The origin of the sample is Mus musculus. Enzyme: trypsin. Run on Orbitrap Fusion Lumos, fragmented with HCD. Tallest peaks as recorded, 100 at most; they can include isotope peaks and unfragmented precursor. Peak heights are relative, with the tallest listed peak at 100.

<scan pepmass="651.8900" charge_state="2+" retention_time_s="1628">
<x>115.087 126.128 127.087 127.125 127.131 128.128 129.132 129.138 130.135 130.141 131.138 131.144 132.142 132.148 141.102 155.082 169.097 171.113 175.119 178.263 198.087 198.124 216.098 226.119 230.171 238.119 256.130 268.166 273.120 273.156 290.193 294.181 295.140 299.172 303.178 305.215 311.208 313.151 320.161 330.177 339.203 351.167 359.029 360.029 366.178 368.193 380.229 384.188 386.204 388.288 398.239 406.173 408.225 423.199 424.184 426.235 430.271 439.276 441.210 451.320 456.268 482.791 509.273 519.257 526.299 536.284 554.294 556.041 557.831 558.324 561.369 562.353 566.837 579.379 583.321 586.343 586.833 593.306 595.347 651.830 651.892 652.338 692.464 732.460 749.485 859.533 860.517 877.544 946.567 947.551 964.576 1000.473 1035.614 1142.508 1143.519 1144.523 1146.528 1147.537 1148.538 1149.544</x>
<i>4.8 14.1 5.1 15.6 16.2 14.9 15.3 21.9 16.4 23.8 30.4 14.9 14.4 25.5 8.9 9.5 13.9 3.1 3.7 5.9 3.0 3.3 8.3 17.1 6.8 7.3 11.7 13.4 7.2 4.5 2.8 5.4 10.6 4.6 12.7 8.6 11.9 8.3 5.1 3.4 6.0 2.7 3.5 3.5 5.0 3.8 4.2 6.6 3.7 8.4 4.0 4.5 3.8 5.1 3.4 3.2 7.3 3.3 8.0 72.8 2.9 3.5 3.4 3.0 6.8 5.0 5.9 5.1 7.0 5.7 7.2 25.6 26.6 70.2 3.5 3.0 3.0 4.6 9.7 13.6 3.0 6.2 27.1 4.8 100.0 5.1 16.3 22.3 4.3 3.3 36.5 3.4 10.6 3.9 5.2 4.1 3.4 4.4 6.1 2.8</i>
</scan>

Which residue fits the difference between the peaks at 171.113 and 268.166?
Gap of 97.053 observed, consistent with residue mass 97.053 for proline (P).

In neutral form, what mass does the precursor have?
Applying (m/z − 1.00728) × 2 yields 1301.765 Da.

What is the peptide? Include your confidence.
IGPASQGLQK(+304.21), confident

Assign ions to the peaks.
126.128 reporter ion
127.087 internal GP-CO
127.125 reporter ion
127.131 reporter ion
128.128 reporter ion
129.132 reporter ion
129.138 reporter ion
130.135 reporter ion
130.141 reporter ion
131.138 reporter ion
131.144 reporter ion
132.142 reporter ion
132.148 reporter ion
141.102 internal PA-CO
155.082 internal GP
169.097 internal PA
171.113 b2
198.087 internal SQ-H2O
216.098 internal SQ
226.119 internal GPA
238.119 internal PAS-H2O
256.130 internal PAS
268.166 b3
273.120 internal SQG
299.172 internal QGL
305.215 cleaved tag
311.208 a4
313.151 internal GPAS
339.203 b4
384.188 internal PASQ
386.204 internal SQGL
398.239 a5
408.225 b5-H2O
426.235 b5
439.276 y5^2+
441.210 internal PASQG
451.320 y1
482.791 y6^2+
526.299 a6
536.284 b6-H2O
554.294 b6
557.831 y8-H2O^2+
558.324 y8-NH3^2+
561.369 y2-H2O
562.353 y2-NH3
566.837 y8^2+
579.379 y2
586.343 y9-H2O^2+
586.833 y9-NH3^2+
593.306 b7-H2O
595.347 y9^2+
651.892 precursor^2+
692.464 y3
732.460 y4-NH3
749.485 y4
860.517 y5-NH3
877.544 y5
946.567 y6-H2O
947.551 y6-NH3
964.576 y6
1035.614 y7

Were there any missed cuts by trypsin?
The peptide contains none.

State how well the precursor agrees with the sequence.
+2.0 ppm, based on a calculated m/z of 651.8887.

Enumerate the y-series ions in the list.
y1, y2, y3, y4, y5, y6, y7, y8 and y9.